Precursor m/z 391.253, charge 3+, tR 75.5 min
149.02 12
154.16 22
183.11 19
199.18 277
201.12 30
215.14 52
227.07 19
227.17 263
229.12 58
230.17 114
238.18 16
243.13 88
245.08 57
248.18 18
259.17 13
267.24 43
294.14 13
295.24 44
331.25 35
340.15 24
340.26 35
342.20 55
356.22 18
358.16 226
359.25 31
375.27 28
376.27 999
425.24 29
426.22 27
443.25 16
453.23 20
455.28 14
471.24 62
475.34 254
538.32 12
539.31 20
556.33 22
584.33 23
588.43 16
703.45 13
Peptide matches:
1. LLLEDLVK(tmt), probability 99%
Modifications: a TMT 6/10/11-plex tag on K8
Chemical formula: C52[13C]4H99N10[15N]O15
Backbone bonds with an ion: 6 of 7
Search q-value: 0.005
Protein's organism: Mus musculus
Neutral mass: 1170.737 Da
Order not fixed by the main ion series: none
Assigned peaks: 199.18 (a2); 201.12 (internal DL-CO); 215.14 (internal LE-CO); 227.07 (internal ED-H2O); 227.17 (b2); 229.12 (internal DL); 230.17 (cleaved tag); 238.18 (y2++); 243.13 (internal LE); 245.08 (internal ED); 340.15 (internal LED-H2O); 340.26 (b3); 356.22 (internal LLE); 358.16 (internal LED); 359.25 (y1-NH3); 376.27 (y1); 471.24 (internal LLED); 475.34 (y2); 556.33 (a5); 584.33 (b5); 588.43 (y3); 703.45 (y4)

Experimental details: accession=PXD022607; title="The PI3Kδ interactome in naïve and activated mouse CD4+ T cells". The analysed material came from Mus musculus. Sample details: material: CD4+ T cell blasts; extract: streptavidin affinity purification; mixed: p110δ-AviTag vs control pull-down, unstimulated vs TCR-stimulated. The sample was digested using trypsin. Run on Q Exactive Plus, fragmented with HCD.